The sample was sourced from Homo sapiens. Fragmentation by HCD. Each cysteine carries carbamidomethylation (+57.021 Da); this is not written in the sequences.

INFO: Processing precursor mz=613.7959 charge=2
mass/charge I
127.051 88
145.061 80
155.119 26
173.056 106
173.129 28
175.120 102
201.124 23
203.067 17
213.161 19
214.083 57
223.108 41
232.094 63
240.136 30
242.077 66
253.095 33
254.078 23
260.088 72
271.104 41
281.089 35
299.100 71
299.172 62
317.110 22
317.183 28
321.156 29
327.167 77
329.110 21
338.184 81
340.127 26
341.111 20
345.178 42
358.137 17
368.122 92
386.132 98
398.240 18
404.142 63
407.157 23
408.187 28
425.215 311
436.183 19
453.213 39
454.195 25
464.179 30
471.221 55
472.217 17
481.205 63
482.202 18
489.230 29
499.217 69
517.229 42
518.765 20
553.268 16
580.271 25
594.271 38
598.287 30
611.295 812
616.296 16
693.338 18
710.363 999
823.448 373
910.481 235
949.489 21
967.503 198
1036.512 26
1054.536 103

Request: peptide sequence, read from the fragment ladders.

Taking the precursor at m/z 613.7959 with its charge of 2+, we get a neutral mass of 1225.577 Da.

Here is the y series, read from the C-terminus and starting from water plus a proton (19.018):
y1 175.120: +156.102 = R
y2 338.184: +163.064 = Y
y3 425.215: +87.031 = S
y4 611.295: +186.080 = W
y5 710.363: +99.068 = V
y6 823.448: +113.085 = L/I
y7 910.481: +87.033 = S
y8 967.503: +57.022 = G
y9 1054.536: +87.033 = S
From the last y ion to the whole peptide (MH+): 172.05 = possibly D + G

The b series is read from the N-terminus and starts from a proton (1.007):
b2 173.056: +172.049 = possibly D + G
b3 260.088: +87.032 = S
b4 317.110: +57.022 = G
b5 404.142: +87.032 = S
b6 517.229: +113.087 = L/I
b7 616.296: +99.067 = V

Partial sequence: [172.049 Da]SGSLVWSYR. L is written for L/I.

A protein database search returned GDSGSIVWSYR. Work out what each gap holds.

GD accounts for the 172.049 gap (calc. 172.048).
Calculated mass 1225.573 Da; observed 1225.577 Da.

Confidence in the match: 0.99
Fragment ions:
175.120,y1 +R
338.184,y2 +Y
425.215,y3 +S
611.295,y4 +W
710.363,y5 +V
823.448,y6 +I
910.481,y7 +S
967.503,y8 +G
1054.536,y9 +S
173.056,b2 +GD
260.088,b3 +S
317.110,b4 +G
404.142,b5 +S
517.229,b6 +I
616.296,b7 +V
321.156,y2-17
408.187,y3-17
594.271,y4-17
693.338,y5-17
949.489,y8-18
518.765,y9-18(2+)
242.077,b3-18
299.100,b4-18
386.132,b5-18
499.217,b6-18
598.287,b7-18
145.061,a2
232.094,a3
489.230,a6
173.129,internal SI-28
201.124,internal SI
203.067,internal DS
213.161,internal IV
345.178,internal SGSI